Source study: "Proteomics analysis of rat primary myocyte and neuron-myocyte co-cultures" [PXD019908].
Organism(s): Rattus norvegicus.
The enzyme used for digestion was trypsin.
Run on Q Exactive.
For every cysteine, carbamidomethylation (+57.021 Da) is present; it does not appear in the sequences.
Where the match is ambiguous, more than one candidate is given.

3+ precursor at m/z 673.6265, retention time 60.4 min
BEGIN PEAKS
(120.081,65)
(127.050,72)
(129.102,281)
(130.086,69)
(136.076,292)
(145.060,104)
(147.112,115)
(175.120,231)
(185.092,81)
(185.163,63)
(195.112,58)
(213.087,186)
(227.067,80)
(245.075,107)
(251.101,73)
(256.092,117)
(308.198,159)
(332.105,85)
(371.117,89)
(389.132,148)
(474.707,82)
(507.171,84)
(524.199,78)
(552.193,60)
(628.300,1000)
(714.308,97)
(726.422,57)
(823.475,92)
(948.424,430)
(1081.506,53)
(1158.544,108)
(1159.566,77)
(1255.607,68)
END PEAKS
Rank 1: GSEDYPDPPLPHSYSSDR 90%
Mods: none | Chemical formula: C87H123N23O33 | Theoretical neutral mass: 2017.8654 Da | Mass error: -3.8 ppm | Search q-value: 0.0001 | Source protein: Sorbin and SH3 domain-containing protein 2 (Sorbs2, O35413) | Location: 1099-1116
Assignments: 127.05 -> b2-H2O | 136.08 -> Y immonium | 145.06 -> b2 | 175.12 -> y1 | 185.09 -> internal PD-CO | 195.11 -> internal PP | 213.09 -> internal PD | 227.07 -> internal ED-H2O | 245.08 -> internal ED | 251.10 -> internal SY | 256.09 -> b3-H2O | 308.20 -> internal PPL | 371.12 -> b4-H2O | 389.13 -> b4 | 474.71 -> y8 2+ | 524.20 -> a5 | 552.19 -> b5 | 628.30 -> y11 2+ | 714.31 -> y6 | 948.42 -> y8 | 1158.54 -> y10 | 1255.61 -> y11